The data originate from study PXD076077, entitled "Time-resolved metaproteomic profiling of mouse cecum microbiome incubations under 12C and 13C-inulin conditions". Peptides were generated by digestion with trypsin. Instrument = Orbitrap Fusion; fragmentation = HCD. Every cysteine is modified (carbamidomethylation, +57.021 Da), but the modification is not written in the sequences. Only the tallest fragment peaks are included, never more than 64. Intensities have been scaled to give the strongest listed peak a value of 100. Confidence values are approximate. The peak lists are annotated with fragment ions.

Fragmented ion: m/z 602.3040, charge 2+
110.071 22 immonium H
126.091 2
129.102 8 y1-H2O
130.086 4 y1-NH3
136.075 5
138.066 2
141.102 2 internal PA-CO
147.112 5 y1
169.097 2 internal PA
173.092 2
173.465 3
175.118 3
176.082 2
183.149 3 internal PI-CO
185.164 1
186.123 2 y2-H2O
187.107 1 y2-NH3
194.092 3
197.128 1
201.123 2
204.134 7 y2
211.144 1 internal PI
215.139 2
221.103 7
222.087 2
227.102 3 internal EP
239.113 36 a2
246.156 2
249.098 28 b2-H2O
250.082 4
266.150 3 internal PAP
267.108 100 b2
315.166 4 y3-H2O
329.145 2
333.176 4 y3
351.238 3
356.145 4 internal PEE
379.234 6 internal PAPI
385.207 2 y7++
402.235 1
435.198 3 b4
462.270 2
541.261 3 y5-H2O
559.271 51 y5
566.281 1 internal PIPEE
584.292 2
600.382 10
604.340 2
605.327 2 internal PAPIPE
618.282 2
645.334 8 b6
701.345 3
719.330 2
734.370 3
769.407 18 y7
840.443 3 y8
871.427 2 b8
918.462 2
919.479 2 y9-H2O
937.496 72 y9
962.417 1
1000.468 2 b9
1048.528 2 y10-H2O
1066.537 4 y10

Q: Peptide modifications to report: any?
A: None to report.

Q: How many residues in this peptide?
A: It contains 11 residues.

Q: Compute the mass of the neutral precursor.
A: 1202.593 Da, the result of (m/z minus 1.00728) times 2.

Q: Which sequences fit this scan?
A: HEPAPIPEEGK (near certain, 99%)

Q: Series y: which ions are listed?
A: y1, y2, y3, y5, y7, y8, y9 and y10.

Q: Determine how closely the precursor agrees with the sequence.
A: m/z calculated: 602.3039. Resulting error: +0.2 ppm.

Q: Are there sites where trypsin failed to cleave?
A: There are none.